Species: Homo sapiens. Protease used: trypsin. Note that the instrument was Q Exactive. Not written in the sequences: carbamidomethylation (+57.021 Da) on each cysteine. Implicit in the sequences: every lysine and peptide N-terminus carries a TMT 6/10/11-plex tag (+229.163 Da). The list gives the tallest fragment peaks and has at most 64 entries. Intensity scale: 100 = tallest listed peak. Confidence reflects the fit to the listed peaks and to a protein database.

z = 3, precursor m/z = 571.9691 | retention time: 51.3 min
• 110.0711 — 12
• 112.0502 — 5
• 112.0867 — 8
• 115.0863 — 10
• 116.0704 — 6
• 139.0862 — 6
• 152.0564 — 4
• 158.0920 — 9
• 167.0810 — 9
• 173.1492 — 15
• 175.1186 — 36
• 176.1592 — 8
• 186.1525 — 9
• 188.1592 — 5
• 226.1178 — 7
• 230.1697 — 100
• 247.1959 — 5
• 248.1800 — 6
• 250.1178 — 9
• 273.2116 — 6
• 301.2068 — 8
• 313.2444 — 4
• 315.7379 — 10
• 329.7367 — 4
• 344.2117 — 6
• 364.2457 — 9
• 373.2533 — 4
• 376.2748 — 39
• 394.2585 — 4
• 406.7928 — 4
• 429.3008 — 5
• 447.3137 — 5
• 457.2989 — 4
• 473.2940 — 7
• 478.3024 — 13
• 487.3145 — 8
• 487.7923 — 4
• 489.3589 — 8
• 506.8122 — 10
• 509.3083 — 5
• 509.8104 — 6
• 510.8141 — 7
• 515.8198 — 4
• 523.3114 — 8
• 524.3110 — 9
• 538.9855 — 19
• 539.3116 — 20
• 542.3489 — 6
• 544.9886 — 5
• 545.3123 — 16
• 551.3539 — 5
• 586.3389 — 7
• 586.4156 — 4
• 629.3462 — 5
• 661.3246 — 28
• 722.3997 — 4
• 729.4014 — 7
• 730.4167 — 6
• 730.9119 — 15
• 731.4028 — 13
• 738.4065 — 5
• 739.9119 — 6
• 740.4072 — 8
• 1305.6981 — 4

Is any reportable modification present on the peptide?
Yes, the following: phosphorylation on S3.

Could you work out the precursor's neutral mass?
The value is 1712.885 Da, the product of (m/z − 1.00728) and 3.

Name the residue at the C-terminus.
Arginine [R].

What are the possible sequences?
AKS(+79.97)LDGVTNDR (prob. 0.98)

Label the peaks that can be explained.
ion	m/z
whole tag	230.17
y1+	175.12
y6+	661.32
parent-H3PO4+++	539.31
b5-H3PO4++	478.30
b6-H3PO4++	506.81
y1-NH3+	158.09
b3-H3PO4++	364.25
imm R-NH3	112.09
b1+	301.21
a1+	273.21
b2++	329.74